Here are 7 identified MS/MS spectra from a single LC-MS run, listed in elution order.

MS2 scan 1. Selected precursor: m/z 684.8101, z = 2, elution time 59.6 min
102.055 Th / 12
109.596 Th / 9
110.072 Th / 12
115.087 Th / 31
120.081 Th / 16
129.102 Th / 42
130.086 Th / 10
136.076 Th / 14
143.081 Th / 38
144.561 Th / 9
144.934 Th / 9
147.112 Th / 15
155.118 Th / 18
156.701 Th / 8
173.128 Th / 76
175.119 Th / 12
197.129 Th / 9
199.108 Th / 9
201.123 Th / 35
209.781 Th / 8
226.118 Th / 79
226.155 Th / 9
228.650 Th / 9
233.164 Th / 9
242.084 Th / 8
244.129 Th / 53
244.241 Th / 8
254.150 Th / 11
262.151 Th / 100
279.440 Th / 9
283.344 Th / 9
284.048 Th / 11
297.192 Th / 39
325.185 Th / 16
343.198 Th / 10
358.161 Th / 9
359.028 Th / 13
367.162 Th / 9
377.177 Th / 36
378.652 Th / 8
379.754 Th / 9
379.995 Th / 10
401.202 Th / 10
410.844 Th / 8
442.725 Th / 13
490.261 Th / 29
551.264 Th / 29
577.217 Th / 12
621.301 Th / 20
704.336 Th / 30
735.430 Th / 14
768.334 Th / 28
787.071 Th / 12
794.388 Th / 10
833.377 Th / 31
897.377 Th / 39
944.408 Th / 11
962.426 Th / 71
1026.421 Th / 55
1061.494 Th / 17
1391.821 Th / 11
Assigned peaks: {"102.055": "immonium E", "115.087": "a2", "143.081": "b2", "173.128": "int(TV-CO)", "175.119": "y1", "201.123": "int(TV)", "226.118": "b3-H2O", "244.129": "b3", "262.151": "y2", "325.185": "b4-H2O", "343.198": "b4", "358.161": "int(VEE)", "377.177": "y3", "401.202": "int(ATVE)", "490.261": "y4", "621.301": "y5", "704.336": "y6-CH4SO", "768.334": "y6", "833.377": "y7-CH4SO", "897.377": "y7", "962.426": "y8-CH4SO", "1026.421": "y8", "1061.494": "y9-CH4SO"}
Rank 1: AATVEEM(ox)MLDSR
Confidence in the match: 98%
Could also be: none in contention

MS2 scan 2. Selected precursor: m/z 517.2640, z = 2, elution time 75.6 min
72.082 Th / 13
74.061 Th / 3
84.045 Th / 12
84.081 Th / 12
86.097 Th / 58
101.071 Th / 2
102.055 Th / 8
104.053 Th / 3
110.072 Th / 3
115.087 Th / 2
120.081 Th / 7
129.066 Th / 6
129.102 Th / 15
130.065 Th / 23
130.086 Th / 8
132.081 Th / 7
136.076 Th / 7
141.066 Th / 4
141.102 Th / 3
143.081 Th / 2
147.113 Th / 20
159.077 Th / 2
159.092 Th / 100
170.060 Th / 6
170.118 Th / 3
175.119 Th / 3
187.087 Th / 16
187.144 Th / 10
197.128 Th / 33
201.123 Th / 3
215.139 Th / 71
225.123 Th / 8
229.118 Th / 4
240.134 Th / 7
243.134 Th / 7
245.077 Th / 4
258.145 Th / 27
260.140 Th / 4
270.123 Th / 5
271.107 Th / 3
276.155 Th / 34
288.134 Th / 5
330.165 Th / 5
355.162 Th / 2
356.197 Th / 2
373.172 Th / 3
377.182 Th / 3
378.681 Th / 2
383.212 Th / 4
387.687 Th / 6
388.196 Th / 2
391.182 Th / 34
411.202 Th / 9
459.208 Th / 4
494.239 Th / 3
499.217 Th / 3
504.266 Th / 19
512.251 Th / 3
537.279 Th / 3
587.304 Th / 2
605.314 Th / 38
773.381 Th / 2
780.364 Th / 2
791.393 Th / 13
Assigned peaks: {"74.061": "immonium T", "84.045": "immonium E-H2O", "84.081": "immonium K-NH3", "86.097": "immonium L/I", "102.055": "a1", "129.102": "y1-H2O", "130.086": "y1-NH3", "147.113": "y1", "159.092": "immonium W", "201.123": "int(ID-CO)", "215.139": "a2", "225.123": "b2-H2O", "229.118": "int(ID)", "243.134": "b2", "245.077": "int(DE)", "258.145": "y2-H2O", "260.140": "int(WT-CO)", "270.123": "int(WT-H2O)", "276.155": "y2", "288.134": "int(WT)", "330.165": "int(TID)", "373.172": "y3-H2O", "387.687": "y6-NH3++", "391.182": "y3", "411.202": "b3-H2O", "459.208": "int(TIDE)", "504.266": "y4", "512.251": "b4-H2O", "587.304": "y5-H2O", "605.314": "y5", "773.381": "y6-H2O", "791.393": "y6"}
Rank 1: ELWTIDEK
Confidence in the match: 99%
Could also be: none in contention

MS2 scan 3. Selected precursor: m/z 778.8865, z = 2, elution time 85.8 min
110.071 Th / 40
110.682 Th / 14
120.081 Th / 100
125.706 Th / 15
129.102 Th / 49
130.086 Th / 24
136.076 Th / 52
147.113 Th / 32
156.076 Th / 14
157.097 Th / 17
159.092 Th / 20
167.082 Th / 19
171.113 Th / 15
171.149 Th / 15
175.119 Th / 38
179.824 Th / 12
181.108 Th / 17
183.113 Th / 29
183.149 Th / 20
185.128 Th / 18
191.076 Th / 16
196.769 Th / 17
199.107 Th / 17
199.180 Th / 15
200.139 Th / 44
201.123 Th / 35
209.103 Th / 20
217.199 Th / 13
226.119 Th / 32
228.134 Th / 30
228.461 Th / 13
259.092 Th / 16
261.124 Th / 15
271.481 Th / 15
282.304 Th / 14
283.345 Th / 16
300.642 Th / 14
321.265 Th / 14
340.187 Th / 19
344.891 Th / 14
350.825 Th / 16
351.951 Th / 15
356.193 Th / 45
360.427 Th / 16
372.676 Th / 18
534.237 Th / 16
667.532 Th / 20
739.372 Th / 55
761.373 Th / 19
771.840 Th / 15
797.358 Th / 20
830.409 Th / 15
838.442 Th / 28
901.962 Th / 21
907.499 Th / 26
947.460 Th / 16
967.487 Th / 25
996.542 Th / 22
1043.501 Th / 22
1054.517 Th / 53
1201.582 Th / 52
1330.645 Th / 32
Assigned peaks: {"120.081": "immonium F", "175.119": "y1", "200.139": "a2", "228.134": "b2", "356.193": "b3", "739.372": "y6", "838.442": "y7", "967.487": "y8", "1054.517": "y9", "1201.582": "y10"}
Rank 1: NLQFSEVTQTSFR
Confidence in the match: 99%
Could also be: none in contention

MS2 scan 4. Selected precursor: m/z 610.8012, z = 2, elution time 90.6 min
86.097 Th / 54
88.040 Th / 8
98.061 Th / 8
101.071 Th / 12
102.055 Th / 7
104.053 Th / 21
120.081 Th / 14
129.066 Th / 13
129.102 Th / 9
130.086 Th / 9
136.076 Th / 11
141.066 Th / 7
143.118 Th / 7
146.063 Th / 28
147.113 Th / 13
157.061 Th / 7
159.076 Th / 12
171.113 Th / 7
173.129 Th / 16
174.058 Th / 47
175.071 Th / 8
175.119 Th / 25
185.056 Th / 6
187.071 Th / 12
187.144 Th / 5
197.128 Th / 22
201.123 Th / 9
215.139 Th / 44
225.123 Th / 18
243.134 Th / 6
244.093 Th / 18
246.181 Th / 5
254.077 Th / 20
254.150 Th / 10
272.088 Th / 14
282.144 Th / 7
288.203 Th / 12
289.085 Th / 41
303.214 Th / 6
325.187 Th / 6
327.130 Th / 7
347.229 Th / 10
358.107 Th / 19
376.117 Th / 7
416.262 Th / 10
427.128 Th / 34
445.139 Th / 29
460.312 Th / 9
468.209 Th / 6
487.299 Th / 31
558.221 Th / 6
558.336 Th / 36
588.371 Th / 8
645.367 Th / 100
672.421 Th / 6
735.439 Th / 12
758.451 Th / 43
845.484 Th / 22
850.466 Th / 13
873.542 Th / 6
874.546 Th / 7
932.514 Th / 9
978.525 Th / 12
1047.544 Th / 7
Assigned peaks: {"86.097": "immonium L/I", "88.040": "immonium D", "101.071": "immonium Q", "104.053": "immonium M", "141.066": "int(SA-H2O)", "146.063": "a1", "157.061": "int(SS-H2O)", "159.076": "int(SA)", "173.129": "int(SL-CO)", "174.058": "b1", "175.071": "int(SS)", "175.119": "y1", "201.123": "int(SL)", "288.203": "y2", "289.085": "b2", "358.107": "b3-H2O", "376.117": "b3", "416.262": "y3", "445.139": "b4-H2O", "487.299": "y4", "558.221": "b5-H2O", "558.336": "y5", "645.367": "y6", "758.451": "y7", "845.484": "y8", "932.514": "y9", "1047.544": "y10"}
Rank 1: (ac)-MDSSLSAAQIR
Confidence in the match: 99%
Could also be: none in contention
Another precursor seems to contribute: ELGADFQLTVK, charge 2, m/z 610.83; its peaks: y1 147.113, b2 243.134, y2 246.181, y3 347.229, y4 460.312, y5 588.371, y6 735.439, y7 850.466, y9 978.525

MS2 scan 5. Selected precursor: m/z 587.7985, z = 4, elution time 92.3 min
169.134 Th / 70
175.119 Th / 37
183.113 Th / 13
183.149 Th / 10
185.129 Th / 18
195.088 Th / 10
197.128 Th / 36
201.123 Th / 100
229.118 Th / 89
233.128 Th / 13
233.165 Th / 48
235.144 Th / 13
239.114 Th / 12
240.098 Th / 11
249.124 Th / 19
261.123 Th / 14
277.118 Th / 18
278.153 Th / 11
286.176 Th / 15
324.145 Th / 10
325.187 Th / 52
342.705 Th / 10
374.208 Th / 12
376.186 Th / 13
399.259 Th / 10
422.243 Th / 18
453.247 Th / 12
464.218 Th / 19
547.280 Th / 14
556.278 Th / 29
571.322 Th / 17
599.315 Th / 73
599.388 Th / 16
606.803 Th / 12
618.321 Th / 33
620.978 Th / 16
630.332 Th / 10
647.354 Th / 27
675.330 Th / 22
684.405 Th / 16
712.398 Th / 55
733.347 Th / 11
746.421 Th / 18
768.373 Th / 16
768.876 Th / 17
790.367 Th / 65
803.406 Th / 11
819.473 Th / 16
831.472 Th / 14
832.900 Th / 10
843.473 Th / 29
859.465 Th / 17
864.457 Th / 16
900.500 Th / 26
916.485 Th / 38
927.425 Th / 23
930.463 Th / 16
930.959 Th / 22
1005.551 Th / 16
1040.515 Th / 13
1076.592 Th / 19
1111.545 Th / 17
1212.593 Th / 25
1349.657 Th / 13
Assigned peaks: {"175.119": "y1", "201.123": "a2", "229.118": "b2", "286.176": "int(TAL)", "325.187": "int(PVQ)", "376.186": "b3", "464.218": "y9++", "547.280": "y5", "556.278": "y11++", "606.803": "y12++", "618.321": "y6", "675.330": "y13++", "733.347": "y7", "768.373": "y14++", "768.876": "y14++ isotope", "790.367": "y8", "927.425": "y9", "930.463": "y17++", "930.959": "y17++ isotope", "1040.515": "y10", "1111.545": "y11", "1212.593": "y12", "1349.657": "y13"}
Rank 1: VEFLPVQWHTALHGDATGVDR
Confidence in the match: 99%
Could also be: none in contention

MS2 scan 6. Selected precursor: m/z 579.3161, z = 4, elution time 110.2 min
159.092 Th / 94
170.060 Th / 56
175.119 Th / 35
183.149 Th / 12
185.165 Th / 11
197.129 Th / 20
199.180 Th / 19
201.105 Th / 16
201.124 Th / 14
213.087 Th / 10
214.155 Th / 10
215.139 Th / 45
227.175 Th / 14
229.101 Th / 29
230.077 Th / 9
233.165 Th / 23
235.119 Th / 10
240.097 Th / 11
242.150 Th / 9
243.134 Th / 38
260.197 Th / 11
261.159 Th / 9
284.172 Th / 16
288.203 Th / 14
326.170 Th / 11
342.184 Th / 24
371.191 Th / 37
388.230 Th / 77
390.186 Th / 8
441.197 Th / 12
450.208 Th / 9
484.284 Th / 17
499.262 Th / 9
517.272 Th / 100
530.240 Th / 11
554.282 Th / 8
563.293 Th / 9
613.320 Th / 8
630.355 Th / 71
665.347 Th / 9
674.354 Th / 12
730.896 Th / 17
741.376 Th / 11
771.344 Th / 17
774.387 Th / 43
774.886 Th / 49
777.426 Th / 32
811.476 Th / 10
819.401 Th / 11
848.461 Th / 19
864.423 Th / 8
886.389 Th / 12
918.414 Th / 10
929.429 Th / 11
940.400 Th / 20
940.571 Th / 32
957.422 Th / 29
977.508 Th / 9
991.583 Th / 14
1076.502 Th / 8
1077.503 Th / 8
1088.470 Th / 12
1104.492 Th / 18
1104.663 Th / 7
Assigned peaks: {"215.139": "a2", "243.134": "b2", "260.197": "y2", "371.191": "b3", "613.320": "b5", "665.347": "y11-H2O++", "674.354": "y11++", "730.896": "y12++", "741.376": "b6"}
Rank 1: IEQLEQLLEENHQIISHIK
Confidence in the match: 90%
Could also be: none in contention
Another precursor seems to contribute: WPDREAMAFLEGGVR, charge 3, m/z 578.62; its peaks: y1 175.119, y4 388.230, y5 517.272, y6 630.355, y7 777.426, y8 848.461, b7 886.389, b8 957.422, b9 1104.492

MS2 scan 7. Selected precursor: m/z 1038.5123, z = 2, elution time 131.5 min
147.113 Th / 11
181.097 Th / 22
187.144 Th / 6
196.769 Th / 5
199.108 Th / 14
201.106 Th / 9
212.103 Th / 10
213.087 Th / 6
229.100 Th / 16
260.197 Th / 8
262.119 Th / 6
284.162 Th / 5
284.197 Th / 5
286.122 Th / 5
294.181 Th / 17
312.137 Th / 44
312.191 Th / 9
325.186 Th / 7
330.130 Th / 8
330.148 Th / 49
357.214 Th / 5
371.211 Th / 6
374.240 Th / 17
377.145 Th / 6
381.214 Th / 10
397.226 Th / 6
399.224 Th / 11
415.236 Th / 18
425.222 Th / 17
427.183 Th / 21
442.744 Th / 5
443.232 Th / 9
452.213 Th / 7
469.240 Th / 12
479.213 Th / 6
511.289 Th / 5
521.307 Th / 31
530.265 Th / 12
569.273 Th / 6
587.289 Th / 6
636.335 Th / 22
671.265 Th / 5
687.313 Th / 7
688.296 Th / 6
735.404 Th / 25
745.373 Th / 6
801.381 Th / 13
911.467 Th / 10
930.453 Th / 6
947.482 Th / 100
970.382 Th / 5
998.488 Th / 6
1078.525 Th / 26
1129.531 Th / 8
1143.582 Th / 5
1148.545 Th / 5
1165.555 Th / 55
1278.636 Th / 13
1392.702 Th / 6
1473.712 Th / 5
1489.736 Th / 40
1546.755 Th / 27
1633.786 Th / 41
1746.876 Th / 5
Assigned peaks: {"147.113": "y1", "181.097": "int(PT-H2O)", "199.108": "int(PT)", "201.106": "a2", "212.103": "int(PN)", "213.087": "int(PD)", "229.100": "b2", "260.197": "y2", "262.119": "int(FN)", "294.181": "int(PTI-H2O)", "312.137": "b3-H2O", "312.191": "int(PTI)", "325.186": "int(PNI)", "330.130": "int(DVD)", "330.148": "b3", "357.214": "y3-NH3", "374.240": "y3", "377.145": "int(DFN)", "399.224": "int(PTIS)", "415.236": "a4", "425.222": "b4-H2O", "427.183": "int(PDVD)", "443.232": "b4", "521.307": "y4", "530.265": "b5", "569.273": "b6-H2O", "587.289": "b6", "636.335": "y5", "688.296": "int(PDVDFN)", "735.404": "y6", "745.373": "y13++", "911.467": "b9", "930.453": "y8-NH3", "947.482": "y8", "998.488": "b10", "1078.525": "y9", "1129.531": "b11", "1165.555": "y10", "1278.636": "y11", "1489.736": "y13", "1546.755": "y14", "1633.786": "y15", "1746.876": "y16"}
Rank 1: MPTISGPNISMPDVDFNLK
Confidence in the match: 99%
Could also be: none in contention

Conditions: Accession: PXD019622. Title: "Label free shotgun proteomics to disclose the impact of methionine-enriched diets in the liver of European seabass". Biological source: Dicentrarchus labrax. The sample: material: liver; time: 85 days of feeding. Protein cleavage by trypsin. Instrument: Q Exactive.